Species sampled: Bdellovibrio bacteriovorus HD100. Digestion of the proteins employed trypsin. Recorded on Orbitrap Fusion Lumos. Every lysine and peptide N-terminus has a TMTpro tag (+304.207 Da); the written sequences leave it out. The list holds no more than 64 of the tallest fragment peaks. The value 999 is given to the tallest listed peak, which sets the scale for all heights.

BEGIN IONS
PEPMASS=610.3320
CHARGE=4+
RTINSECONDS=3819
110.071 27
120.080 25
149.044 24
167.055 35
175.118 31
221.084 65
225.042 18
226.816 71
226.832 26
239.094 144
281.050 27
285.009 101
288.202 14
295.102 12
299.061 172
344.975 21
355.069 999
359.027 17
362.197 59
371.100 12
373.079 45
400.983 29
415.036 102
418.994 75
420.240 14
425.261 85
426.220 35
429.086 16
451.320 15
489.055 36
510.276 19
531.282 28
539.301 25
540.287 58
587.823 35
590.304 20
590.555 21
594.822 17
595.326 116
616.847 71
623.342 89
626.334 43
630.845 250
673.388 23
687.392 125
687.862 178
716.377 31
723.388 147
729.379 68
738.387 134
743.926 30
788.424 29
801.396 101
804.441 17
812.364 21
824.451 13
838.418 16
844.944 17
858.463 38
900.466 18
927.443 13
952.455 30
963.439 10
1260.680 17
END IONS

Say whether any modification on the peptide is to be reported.
No, none to report.

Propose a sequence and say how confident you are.
IDRGEGSLGALINDPSIHNR
Assignment confidence: 99%

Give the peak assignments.
- 110.071: Imm-H
- 175.118: y1
- 362.197: y6^2
- 426.220: y3
- 510.276: b7^2
- 539.301: y4
- 595.326: b9^2
- 626.334: y5
- 630.845: b10^2
- 687.392: b11^2
- 723.388: y6
- 743.926: b12^2
- 838.418: y7
- 858.463: b14^2
- 952.455: y8
- 1260.680: b10

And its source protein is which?
ABC transporter substrate binding protein (Bd3413, Q6MHX1), residues 224 to 243.